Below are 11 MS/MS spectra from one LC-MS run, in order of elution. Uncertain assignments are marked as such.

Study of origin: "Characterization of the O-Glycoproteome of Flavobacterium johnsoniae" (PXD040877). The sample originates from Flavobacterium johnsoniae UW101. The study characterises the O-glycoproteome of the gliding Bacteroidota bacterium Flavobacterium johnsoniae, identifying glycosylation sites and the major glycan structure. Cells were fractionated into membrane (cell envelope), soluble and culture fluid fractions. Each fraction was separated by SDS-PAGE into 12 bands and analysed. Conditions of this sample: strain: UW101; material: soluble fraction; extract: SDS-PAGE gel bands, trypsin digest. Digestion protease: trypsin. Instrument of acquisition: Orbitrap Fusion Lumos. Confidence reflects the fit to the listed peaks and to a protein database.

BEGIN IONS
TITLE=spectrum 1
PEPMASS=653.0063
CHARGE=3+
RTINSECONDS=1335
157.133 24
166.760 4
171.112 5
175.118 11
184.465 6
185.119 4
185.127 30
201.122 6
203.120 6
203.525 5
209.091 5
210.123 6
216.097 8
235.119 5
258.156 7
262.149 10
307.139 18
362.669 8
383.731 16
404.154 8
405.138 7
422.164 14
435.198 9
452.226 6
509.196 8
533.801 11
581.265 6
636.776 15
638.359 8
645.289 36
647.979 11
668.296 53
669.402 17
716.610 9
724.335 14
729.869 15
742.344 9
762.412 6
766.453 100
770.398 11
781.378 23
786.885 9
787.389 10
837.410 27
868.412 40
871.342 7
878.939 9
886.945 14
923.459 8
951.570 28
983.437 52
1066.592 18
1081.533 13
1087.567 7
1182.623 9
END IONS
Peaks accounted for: a2 157.133; b2 185.127; y7 2+ 383.731; y10 2+ 533.801; y6 669.402; y13 2+ 729.869; y7 766.453; y14 2+ 786.885; y14 2+ M+1 787.389; y15 2+ 837.410; y16 2+ 886.945; y9 951.570; y10 1066.592
Top candidate: LAVTNNYDN(deam)GKPPATRPK
Estimated probability: 90%

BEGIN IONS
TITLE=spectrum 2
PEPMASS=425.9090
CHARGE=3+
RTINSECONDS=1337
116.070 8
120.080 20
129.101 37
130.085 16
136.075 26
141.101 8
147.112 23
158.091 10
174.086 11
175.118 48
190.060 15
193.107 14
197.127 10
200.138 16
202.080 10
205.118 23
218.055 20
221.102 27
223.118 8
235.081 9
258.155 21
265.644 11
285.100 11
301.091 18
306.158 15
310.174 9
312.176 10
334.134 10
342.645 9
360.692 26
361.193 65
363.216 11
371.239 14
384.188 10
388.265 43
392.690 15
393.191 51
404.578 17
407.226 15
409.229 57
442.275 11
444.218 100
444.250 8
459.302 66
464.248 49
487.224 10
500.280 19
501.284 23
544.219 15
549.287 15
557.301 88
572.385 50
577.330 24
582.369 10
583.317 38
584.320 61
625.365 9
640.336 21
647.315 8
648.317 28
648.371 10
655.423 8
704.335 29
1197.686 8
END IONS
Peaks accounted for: y1-NH3 158.091; y1 175.118; y3-NH3 371.239; y3 388.265; precursor-CH4SO 3+ 404.578; y4-NH3 442.275; b4 444.218; y4 459.302; b5 557.301; y5 572.385; b6-CH4SO 640.336; y6-CH4SO 655.423; b6 704.335
Top candidate: RATDLM(ox)LAGK(me2)R
Estimated probability: 85%

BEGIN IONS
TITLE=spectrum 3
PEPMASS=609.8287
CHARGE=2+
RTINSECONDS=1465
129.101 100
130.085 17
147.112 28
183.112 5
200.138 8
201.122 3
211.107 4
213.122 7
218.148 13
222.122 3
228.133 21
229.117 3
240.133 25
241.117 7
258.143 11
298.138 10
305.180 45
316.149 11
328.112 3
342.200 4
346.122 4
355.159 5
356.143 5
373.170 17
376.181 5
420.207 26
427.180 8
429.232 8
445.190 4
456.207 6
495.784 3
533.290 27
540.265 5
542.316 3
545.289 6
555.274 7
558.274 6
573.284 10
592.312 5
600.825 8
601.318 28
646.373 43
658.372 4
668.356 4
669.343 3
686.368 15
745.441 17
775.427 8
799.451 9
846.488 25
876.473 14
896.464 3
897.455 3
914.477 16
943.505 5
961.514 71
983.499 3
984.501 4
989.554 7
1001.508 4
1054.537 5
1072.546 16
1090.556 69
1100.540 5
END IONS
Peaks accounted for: y1-H2O 129.101; y1-NH3 130.085; y1 147.112; y2-H2O 200.138; y2-NH3 201.122; y2 218.148; internal LD 229.117; b2-H2O 240.133; b2-NH3 241.117; b2 258.143; internal DTV-H2O 298.138; y3 305.180; internal DTV 316.149; internal EDT-H2O 328.112; internal LLD 342.200; internal EDT 346.122; b3-H2O 355.159; b3-NH3 356.143; b3 373.170; y4 420.207; internal DTVL 429.232; internal EDTV 445.190; b4-H2O 456.207; y5 533.290; a5 545.289; b5-H2O 555.274; b5 573.284; precursor-H2O 2+ 600.825; precursor-NH3 2+ 601.318; y6 646.373; a6 658.372; b6-H2O 668.356; b6-NH3 669.343; b6 686.368; y7 745.441; b7 799.451; y8 846.488; b8-H2O 896.464; b8-NH3 897.455; b8 914.477; y9-H2O 943.505; y9 961.514; b9-H2O 983.499; b9-H2O M+1 984.501; b9 1001.508; b10-H2O 1054.537; b10 1072.546; y10 1090.556
Top candidate: KEDTVLLDSAK
Estimated probability: 99%

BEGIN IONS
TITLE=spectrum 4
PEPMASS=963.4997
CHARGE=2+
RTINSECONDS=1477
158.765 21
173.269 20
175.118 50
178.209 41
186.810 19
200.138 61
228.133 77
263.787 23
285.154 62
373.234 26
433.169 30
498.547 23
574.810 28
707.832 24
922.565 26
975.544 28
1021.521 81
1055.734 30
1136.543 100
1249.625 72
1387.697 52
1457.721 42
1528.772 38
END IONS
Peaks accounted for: y1 175.118; a2 200.138; b2 228.133; b3 285.154; y9 1021.521; y10 1136.543; y11 1249.625; y13 1457.721; y14 1528.772
Top candidate: NIGIAAHIDAGK(cam)TTTTER
Estimated probability: 35%

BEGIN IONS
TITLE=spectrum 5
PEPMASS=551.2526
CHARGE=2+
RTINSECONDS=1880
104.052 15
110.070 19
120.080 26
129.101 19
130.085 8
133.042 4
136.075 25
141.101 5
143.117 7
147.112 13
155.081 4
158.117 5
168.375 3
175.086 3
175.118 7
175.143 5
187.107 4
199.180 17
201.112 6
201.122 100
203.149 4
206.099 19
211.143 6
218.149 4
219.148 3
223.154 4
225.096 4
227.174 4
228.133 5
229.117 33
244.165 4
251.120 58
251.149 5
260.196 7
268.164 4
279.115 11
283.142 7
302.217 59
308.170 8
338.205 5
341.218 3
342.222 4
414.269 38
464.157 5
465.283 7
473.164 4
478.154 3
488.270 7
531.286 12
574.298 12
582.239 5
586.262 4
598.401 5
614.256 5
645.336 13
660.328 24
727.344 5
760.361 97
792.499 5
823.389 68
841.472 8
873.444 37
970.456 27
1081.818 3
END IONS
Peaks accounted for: imm(M) 104.052; imm(F) 120.080; imm(Y) 136.075; y1 203.149; a2 251.120; b2 279.115; y2 302.217; y4 531.286; y5 660.328; y6 823.389; y7 970.456
Top candidate: MFYENDVR(me2)
Estimated probability: 90%

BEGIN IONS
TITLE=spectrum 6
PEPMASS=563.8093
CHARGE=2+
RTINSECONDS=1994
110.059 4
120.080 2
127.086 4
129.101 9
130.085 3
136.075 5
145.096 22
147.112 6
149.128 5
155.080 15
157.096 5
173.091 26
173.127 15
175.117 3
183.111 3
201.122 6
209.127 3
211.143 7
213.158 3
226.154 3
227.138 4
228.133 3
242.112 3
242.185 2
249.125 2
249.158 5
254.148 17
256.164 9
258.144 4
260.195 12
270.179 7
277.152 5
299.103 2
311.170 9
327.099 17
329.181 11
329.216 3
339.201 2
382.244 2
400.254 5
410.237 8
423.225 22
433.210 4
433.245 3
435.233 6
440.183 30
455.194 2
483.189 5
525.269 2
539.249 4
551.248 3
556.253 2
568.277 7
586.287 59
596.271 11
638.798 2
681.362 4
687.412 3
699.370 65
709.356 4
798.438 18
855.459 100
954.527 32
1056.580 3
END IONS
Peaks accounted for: y1-H2O 129.101; y1-NH3 130.085; imm(Y) 136.075; a2 145.096; y1 147.112; b2-H2O 155.080; internal VG 157.096; b2 173.091; internal TV-CO 173.127; internal TV-H2O 183.111; internal TV 201.122; internal VI 213.158; y2-H2O 242.185; internal IY-CO 249.158; b3-H2O 254.148; internal VGV 256.164; internal TVG 258.144; y2 260.195; internal GVI 270.179; internal IY 277.152; internal YM(diox)-CO 299.103; b4-H2O 311.170; internal YM(diox) 327.099; b4 329.181; b5-H2O 410.237; y3 423.225; internal GVIY 433.245; internal IYM(diox) 440.183; internal VIYM(diox) 539.249; y4-H2O 568.277; y4 586.287; y5 699.370; y6 798.438; y7 855.459; y8 954.527
Top candidate: ATVGVIYM(diox)LK
Estimated probability: 90%

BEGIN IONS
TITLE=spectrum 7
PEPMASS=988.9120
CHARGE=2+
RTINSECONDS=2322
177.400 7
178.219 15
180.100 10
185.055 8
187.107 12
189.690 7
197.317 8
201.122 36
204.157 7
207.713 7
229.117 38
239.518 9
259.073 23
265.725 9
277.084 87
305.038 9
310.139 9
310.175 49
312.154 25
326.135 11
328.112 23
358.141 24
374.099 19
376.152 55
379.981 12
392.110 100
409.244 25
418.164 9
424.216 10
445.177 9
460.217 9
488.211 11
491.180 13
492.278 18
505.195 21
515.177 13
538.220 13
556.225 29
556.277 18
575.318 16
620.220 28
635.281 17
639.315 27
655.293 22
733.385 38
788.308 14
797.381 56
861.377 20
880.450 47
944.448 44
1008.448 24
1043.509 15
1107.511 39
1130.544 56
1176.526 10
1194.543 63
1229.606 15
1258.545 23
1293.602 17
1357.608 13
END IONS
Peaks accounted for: a2 201.122; b2 229.117; y2 310.175; b3-CH4SO 312.154; b3-H2O 358.141; internal M(ox)ED-H2O 374.099; b3 376.152; internal M(ox)ED 392.110; y3 409.244; internal M(ox)EDV 491.180; b4 505.195; b5-CH4SO 556.225; b5 620.220; b6-CH4SO 655.293; b7-H2O 788.308; y7 861.377; y8 1008.448; y10 1258.545; y11 1357.608
Top candidate: DLM(ox)EDVSYFGTM(diox)MVYK
Estimated probability: 50%
Close rivals: DLM(ox)EDVSYFGTMM(diox)VYK (40%)
Positional isomers that this scan does not fully resolve.

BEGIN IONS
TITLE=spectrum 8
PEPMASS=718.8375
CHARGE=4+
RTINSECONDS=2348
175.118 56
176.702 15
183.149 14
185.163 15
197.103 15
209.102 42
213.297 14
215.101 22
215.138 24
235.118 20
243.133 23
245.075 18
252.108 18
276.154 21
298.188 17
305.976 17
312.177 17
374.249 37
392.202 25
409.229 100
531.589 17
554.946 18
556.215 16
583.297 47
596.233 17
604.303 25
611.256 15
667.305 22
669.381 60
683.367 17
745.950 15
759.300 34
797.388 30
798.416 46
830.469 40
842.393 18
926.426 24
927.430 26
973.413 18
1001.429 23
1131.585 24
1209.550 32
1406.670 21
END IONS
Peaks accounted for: y1 175.118; b2 209.102; y2 312.177; y3-NH3 392.202; y3 409.229; b6 596.233; y5 669.381; b7 759.300; y6 798.416; b9 1001.429; y11 1406.670
Top candidate: AHGQSDYLEQISHSFC(cam)TLEFLPHR
Estimated probability: 90%

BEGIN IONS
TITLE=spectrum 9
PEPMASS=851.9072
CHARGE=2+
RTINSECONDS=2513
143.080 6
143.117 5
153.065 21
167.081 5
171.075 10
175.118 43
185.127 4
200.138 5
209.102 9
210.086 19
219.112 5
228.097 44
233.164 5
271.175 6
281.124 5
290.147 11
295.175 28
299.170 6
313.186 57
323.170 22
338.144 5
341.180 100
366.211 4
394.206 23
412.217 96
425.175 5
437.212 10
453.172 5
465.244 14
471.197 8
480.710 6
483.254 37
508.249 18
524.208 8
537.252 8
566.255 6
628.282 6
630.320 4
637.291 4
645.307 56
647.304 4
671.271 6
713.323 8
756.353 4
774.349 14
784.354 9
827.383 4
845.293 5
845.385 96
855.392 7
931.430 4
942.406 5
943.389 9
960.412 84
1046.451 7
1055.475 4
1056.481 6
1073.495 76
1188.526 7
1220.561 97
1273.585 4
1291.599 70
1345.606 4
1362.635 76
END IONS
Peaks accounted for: a2 143.080; b2-H2O 153.065; b2 171.075; y1 175.118; internal IA 185.127; internal HA 209.102; b3-H2O 210.086; internal AF 219.112; b3 228.097; y2 290.147; internal GGIA 299.170; a4 313.186; b4-H2O 323.170; internal AEH 338.144; b4 341.180; b5-H2O 394.206; b5 412.217; y3 437.212; internal DAEH 453.172; b6-H2O 465.244; internal HAFD 471.197; y8 2+ 480.710; b6 483.254; y4 508.249; y9 2+ 537.252; y5-NH3 628.282; b7 630.320; y5 645.307; y6 774.349; y7-H2O 827.383; y7 845.385; y8-H2O 942.406; y8-NH3 943.389; y8 960.412; y9-H2O 1055.475; y9-H2O M+1 1056.481; y9 1073.495; y10 1220.561; y11-H2O 1273.585; y11 1291.599; y12-NH3 1345.606; y12 1362.635
Top candidate: (ac)-AGGIAAFIDAEHAFDR
Estimated probability: 85%

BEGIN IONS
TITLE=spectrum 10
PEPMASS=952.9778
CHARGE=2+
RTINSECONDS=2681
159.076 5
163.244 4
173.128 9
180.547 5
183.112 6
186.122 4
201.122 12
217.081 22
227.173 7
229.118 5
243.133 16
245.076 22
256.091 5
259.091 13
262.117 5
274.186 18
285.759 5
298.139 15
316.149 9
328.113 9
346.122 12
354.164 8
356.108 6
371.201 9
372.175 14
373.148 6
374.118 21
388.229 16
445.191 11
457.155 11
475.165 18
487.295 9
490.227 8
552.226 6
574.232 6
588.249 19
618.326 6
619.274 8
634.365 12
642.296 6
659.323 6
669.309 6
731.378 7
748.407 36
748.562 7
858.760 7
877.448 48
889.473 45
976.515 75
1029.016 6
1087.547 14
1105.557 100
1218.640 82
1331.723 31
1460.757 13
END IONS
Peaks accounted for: a2 173.128; b2-H2O 183.112; y1-NH3 186.122; b2 201.122; internal TD 217.081; internal LL 227.173; internal EV 229.118; internal EL 243.133; internal DE 245.076; internal EE 259.091; internal NF 262.117; y2 274.186; b3-H2O 298.139; b3 316.149; internal TDE-H2O 328.113; internal TDE 346.122; internal EEL-H2O 354.164; internal DEE-H2O 356.108; y3-NH3 371.201; internal EEL 372.175; internal DEE 374.118; y3 388.229; b4 445.191; internal TDEE 475.165; y4 487.295; internal VENF 490.227; b5 574.232; y5 634.365; b6-H2O 669.309; y6-NH3 731.378; y6 748.407; y7 877.448; y8 976.515; y9-H2O 1087.547; y9 1105.557; y10 1218.640; y11 1331.723; y12 1460.757
Top candidate: VTDEELLEVENFVNAR(me2)
Estimated probability: 90%

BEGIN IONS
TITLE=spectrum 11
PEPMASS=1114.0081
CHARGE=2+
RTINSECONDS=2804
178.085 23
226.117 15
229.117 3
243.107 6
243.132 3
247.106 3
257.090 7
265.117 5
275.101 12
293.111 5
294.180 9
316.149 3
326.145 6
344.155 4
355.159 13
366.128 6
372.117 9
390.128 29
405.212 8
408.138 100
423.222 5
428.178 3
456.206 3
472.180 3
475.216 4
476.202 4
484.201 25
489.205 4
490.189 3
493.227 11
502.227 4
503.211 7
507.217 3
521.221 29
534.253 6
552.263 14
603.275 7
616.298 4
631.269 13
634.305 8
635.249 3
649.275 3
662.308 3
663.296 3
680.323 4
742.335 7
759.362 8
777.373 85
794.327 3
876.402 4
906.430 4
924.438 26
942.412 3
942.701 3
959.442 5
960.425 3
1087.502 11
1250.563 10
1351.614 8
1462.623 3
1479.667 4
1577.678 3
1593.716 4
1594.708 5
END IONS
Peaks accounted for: a1 178.085; internal PQ 226.117; internal DL 229.117; internal NQ 243.107; a2 265.117; b2-H2O 275.101; b2 293.111; y2 294.180; internal SDL 316.149; internal NQT-H2O 326.145; internal NQT 344.155; internal PQE 355.159; b3-H2O 390.128; y3-H2O 405.212; b3 408.138; y3 423.222; internal TYY 428.178; internal PQEE 484.201; a4 493.227; internal FPQE 502.227; b4-H2O 503.211; internal NQTY 507.217; b4 521.221; y4-H2O 534.253; y4 552.263; b5-H2O 616.298; internal PQEEF 631.269; b5 634.305; y5-H2O 662.308; y5-NH3 663.296; y5 680.323; y6-H2O 759.362; y6 777.373; b7 876.402; y7-H2O 906.430; y7 924.438; b8-H2O 959.442; b8-NH3 960.425; y8 1087.502; y9 1250.563; y10 1351.614; y11 1479.667; y12 1593.716; y12 M+1 1594.708
Top candidate: (ac)-YSDLINQTYYFPQEEFK
Estimated probability: 85%